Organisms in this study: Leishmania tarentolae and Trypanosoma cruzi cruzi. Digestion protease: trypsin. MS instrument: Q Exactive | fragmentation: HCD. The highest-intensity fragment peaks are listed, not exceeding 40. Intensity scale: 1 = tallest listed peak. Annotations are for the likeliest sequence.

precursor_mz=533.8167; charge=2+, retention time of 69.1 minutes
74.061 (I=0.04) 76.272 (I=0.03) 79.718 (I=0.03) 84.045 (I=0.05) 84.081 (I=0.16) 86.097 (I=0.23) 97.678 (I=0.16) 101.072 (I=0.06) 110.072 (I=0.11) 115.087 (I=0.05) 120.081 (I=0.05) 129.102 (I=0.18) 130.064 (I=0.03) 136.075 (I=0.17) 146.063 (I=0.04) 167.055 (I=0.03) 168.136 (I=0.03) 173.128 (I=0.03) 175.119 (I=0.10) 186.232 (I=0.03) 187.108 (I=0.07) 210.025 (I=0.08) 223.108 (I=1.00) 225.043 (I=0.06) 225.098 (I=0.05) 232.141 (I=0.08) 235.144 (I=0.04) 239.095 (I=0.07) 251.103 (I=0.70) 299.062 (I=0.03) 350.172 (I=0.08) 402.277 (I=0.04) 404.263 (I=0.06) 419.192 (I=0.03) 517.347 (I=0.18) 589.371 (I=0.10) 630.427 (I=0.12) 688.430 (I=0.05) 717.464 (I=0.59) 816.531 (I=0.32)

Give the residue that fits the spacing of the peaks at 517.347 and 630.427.
Gap: 113.080 | Match: leucine or isoleucine (L/I) | Residue mass: 113.084

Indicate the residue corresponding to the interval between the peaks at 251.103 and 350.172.
The peaks are 99.069 apart, matching valine (V) with residue mass 99.068.

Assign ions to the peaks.
y3 at 404.263, y4 at 517.347, y5 at 630.427, y6 at 717.464, y7 at 816.531, b2 at 251.103, b3 at 350.172, y1-H2O at 129.102, b4-H2O at 419.192, a2 at 223.108, internal VS at 187.108, Imm-T at 74.061, Imm-K-NH3 at 84.081, Imm-L/I at 86.097, Imm-Y at 136.075

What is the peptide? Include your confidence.
SYVSLITRK (confident, 99%)

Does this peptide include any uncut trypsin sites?
1, after R8.